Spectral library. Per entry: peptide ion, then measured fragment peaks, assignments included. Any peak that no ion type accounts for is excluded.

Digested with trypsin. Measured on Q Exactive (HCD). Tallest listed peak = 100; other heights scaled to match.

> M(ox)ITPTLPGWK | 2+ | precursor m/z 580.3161
84.082 23 immonium K-NH3
86.097 85 immonium L/I
104.053 4 immonium M
129.103 28 y1-H2O
130.087 9 y1-NH3
147.113 18 y1
159.092 20 immonium W
197.129 21 b2-CH4SO
233.132 69 a2
261.127 35 b2
282.145 4 internal TPT-H2O
298.177 14 b3-CH4SO
300.156 4 internal TPT
333.193 10 y2
341.162 12 internal PGW
362.175 11 b3
390.214 6 y3
395.229 7 b4-CH4SO
399.730 5 y7++
469.258 4 y4-H2O
487.267 100 y4
600.350 9 y5
701.398 5 y6
798.452 25 y7
899.500 12 y8
Match confidence: firm

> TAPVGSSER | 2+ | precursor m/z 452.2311
70.066 95 immonium P
72.082 8 immonium V
74.061 7 a1
84.045 5 immonium E-H2O
102.055 2 immonium E
112.087 2 immonium R-NH3
145.097 45 a2
158.093 5 y1-NH3
169.134 77 internal PV-CO
173.092 14 b2
175.119 36 y1
197.129 21 internal PV
217.082 1 internal SE
254.150 3 internal PVG
270.145 2 b3
286.151 1 y2-H2O
287.135 1 y2-NH3
304.162 1 y2
341.180 2 internal PVGS
366.188 26 y7++
374.169 2 y3-NH3
391.194 3 y3
478.225 5 y4
517.238 3 y5-H2O
518.221 4 y5-NH3
535.248 100 y5
617.293 1 y6-NH3
634.316 44 y6
713.357 2 y7-H2O
731.369 24 y7
Match confidence: firm

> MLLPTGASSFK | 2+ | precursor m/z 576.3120
84.082 14 immonium K-NH3
86.097 52 immonium L/I
101.071 2 internal GA-CO
104.053 17 immonium M
120.081 24 immonium F
129.066 2 internal GA
129.103 20 y1-H2O
130.087 7 y1-NH3
147.113 16 y1
159.077 3 internal TG
171.113 7 internal PT-CO
181.097 2 internal PT-H2O
183.149 3 internal LP-CO
199.108 5 internal PT
199.181 5 internal LL-CO
211.145 3 internal LP
216.098 2 internal GAS
217.137 100 a2
227.176 2 internal LL
235.109 2 internal SF
238.119 3 internal PTG-H2O
245.132 52 b2
256.129 3 internal PTG
294.182 5 y2
327.167 9 internal PTGA
340.206 2 b3-H2O
358.217 5 b3
381.214 5 y3
397.706 15 y8++
414.199 4 internal PTGAS
468.247 8 y4
501.232 3 internal PTGASS
539.283 3 y5
596.306 14 y6
679.342 3 y7-H2O
697.353 16 y7
776.393 4 y8-H2O
794.405 39 y8
907.488 4 y9
Match confidence: good
Other contenders: MILPTGASSFK (speculative)

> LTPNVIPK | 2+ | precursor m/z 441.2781
70.066 94 immonium P
72.082 13 immonium V
74.061 4 immonium T
84.081 19 immonium K-NH3
86.097 100 immonium L/I
87.056 2 immonium N
101.108 3 immonium K
129.103 24 y1-H2O
130.087 7 y1-NH3
147.113 15 y1
171.113 8 internal TP-CO
181.097 1 internal TP-H2O
183.149 9 internal IP-CO
186.124 2 internal NV-CO
199.108 6 internal TP
211.144 4 internal IP
214.119 3 internal NV
215.139 1 b2
226.155 11 y2-H2O
244.166 45 y2
294.182 1 b3-H2O
295.140 3 internal TPN-H2O
313.151 10 internal TPN
327.204 3 internal NVI
357.250 7 y3
384.735 24 y7++
412.220 21 internal TPNV
426.235 3 b4
456.319 2 y4
497.309 6 a5
507.294 1 b5-H2O
508.277 4 b5-NH3
525.304 8 b5
570.362 6 y5
768.463 4 y7
Match confidence: firm